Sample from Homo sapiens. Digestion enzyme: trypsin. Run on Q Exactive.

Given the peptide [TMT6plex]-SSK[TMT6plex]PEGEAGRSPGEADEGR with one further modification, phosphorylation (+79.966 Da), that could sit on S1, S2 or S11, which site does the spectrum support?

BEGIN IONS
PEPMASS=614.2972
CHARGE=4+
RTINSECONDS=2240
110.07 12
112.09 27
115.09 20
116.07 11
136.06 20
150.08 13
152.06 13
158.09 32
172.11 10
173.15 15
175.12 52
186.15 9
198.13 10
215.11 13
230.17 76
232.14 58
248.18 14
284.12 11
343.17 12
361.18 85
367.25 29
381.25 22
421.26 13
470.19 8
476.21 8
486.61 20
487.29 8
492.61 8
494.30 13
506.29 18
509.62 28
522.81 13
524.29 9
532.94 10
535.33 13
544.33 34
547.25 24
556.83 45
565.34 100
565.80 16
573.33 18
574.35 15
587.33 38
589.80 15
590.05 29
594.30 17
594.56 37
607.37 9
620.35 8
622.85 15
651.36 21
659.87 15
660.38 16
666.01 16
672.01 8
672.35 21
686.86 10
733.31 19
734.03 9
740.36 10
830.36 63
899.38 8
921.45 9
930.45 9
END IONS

A modification at S11 accounts for b_3++ at 381.25, b_7++ at 587.33 and b_9++ at 651.36, whereas one at S2 does not. ion(s): b_3++ at 381.25, b_7++ at 587.33 and b_9++ at 651.36 | fits: S11 | does not fit: S1. S11 carries the modification: [TMT6plex]-SSK[TMT6plex]PEGEAGRS[Phospho]PGEADEGR.

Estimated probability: 0.99
Assigned peaks: 112.09 (immonium R-NH3), 158.09 (y_1-NH3+), 175.12 (y_1+), 215.11 (y_2-NH3+), 230.17 (intact tag), 232.14 (y_2+), 284.12 (int. PEG), 343.17 (y_3-H2O+), 361.18 (y_3+), 381.25 (b_3++), 421.26 (b_4-NH3++), 470.19 (int. PGEAD), 476.21 (y_4+), 486.61 (b_10+++), 494.30 (b_5++), 522.81 (b_6++), 547.25 (y_5+), 587.33 (b_7++), 589.80 (precursor-H3PO4++++), 590.05 (precursor-H3PO4++++ M+1), 622.85 (b_8++), 651.36 (b_9++), 733.31 (y_7+), 830.36 (y_8+), 899.38 (y_9-H3PO4+)